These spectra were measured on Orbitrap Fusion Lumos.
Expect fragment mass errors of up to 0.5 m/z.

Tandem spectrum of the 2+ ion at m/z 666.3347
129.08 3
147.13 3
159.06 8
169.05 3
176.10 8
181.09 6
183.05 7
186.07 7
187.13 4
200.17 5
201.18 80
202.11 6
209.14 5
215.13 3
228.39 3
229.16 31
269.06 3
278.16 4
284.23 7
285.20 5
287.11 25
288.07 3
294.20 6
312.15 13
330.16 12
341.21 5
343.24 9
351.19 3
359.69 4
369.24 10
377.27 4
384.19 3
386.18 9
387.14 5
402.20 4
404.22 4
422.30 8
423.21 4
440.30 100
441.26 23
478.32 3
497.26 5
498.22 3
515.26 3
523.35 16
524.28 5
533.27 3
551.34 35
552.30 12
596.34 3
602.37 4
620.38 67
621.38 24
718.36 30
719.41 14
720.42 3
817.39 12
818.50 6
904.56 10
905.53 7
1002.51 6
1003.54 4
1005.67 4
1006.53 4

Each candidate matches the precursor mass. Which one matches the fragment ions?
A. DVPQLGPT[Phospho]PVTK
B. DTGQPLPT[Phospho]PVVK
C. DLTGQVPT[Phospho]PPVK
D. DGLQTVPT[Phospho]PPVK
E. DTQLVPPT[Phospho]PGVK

Candidate C: DLTGQVPT[Phospho]PPVK. In terms of matched b and y ions, the counts are 4 for A, 3 for B, 13 for C, 9 for D and 1 for E.

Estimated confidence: 99%
Fragment assignments: 129.08 -> y1-H2O; 147.13 -> y1; 201.18 -> a2; 229.16 -> b2; 312.15 -> b3-H2O; 330.16 -> b3; 343.24 -> y3; 369.24 -> b4-H2O; 422.30 -> y4-H2O; 440.30 -> y4; 441.26 -> y4 M+1; 497.26 -> b5-H2O; 515.26 -> b5; 523.35 -> y5-H3PO4; 524.28 -> y5-H3PO4 M+1; 596.34 -> b6-H2O; 620.38 -> y6-H3PO4; 718.36 -> y6; 817.39 -> y7; 818.50 -> y7 M+1; 904.56 -> y9-H3PO4; 905.53 -> y9-H3PO4 M+1; 1002.51 -> y9; 1003.54 -> y9 M+1; 1005.67 -> y10-H3PO4